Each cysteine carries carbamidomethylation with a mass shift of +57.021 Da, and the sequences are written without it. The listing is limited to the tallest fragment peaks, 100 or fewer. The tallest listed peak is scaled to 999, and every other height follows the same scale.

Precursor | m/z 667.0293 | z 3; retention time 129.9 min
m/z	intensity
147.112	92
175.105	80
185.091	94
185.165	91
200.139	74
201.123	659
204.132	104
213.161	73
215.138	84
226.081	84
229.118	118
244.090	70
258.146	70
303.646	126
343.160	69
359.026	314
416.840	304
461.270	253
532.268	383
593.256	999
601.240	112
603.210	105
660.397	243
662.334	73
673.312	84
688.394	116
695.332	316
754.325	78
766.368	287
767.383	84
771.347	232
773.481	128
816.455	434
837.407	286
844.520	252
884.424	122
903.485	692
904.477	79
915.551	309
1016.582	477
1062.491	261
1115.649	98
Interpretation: DIENEVAIVISGANISGIGK
Confidence in the match: near certain
Modified residues: none
Formula: C86H147N23O31
Theoretical neutral mass: 1998.0633 Da
Precursor error: +1.4 ppm
Cleavages seen: 11 of 19
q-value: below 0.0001
Source protein: Carbohydrate-binding domain-containing protein (IGS65_007965, A0AAX1K1I4)
Position in protein: 430-449
Species: Streptococcus mutans
Measured neutral mass: 1998.066 Da
Order not fixed by the main ion series: D1-I2, E3-E5, V6-A7, G12-A13, N14-I15, S16-I18
Identified fragments: [(903.485, "y10"), (201.123, "a2"), (1016.582, "y11"), (816.455, "y9"), (461.270, "y5"), (771.347, "b7"), (884.424, "b8"), (229.118, "b2"), (688.394, "y7"), (601.240, "b5"), (204.132, "y2"), (1115.649, "y12"), (147.112, "y1"), (754.325, "b7-17"), (258.146, "internal ISG"), (343.160, "internal NEV")]
Probably mixed in: IGYNLELSGDVAAYGQAEK/3 at m/z 666.66, with y5 532.268, y6 695.332, y7 766.368, y8 837.407

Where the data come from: This one is from Streptococcus mutans serotype C. Sample details: material: cytoplasmic membrane; medium: Terleckyj defined medium; genotype: srtA deletion. Protease: trypsin. Which instrument? Q Exactive HF.